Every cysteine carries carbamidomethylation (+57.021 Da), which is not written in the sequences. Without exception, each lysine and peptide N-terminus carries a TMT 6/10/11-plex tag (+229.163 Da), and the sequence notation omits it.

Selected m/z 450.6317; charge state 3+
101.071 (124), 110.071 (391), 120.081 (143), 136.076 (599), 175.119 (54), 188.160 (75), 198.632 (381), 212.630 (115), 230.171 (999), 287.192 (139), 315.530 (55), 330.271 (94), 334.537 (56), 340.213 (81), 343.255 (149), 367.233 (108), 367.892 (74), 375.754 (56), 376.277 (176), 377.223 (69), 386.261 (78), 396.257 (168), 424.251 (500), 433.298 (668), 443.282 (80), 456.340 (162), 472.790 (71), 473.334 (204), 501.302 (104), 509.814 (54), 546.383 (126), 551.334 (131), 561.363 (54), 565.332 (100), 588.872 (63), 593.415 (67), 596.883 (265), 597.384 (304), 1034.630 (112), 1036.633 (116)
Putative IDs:
#1 LLHRQPK (prob. 0.90)
Calculated monoisotopic mass: 1348.8709 Da; Precursor neutral mass: 1348.873 Da; Residues whose order the peaks leave open: H3-Q5
Explained peaks: {"376.277": "y1", "473.334": "y2", "343.255": "b1", "456.340": "b2", "101.071": "Imm-Q", "110.071": "Imm-H", "230.171": "cleaved tag"}

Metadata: Species of origin: Mus musculus. The study asks how a stem-loop in the 5' UTR of mouse Hoxa9 mRNA recruits ribosomes through rRNA expansion segment ES9S. RNA-protein complexes were pulled down with 4xS1m-aptamer fusion RNAs (Hoxa9 elements P3 and P4 in C3H/10T1/2 cell lysate; Hoxa9 IRES180 and an unrelated viral IRES in E11.5 embryo lysate) against an aptamer-only control, and quantified by TMT 6plex. Proteolytic enzyme: trypsin. MS/MS on LTQ Orbitrap Elite, fragmentation by HCD.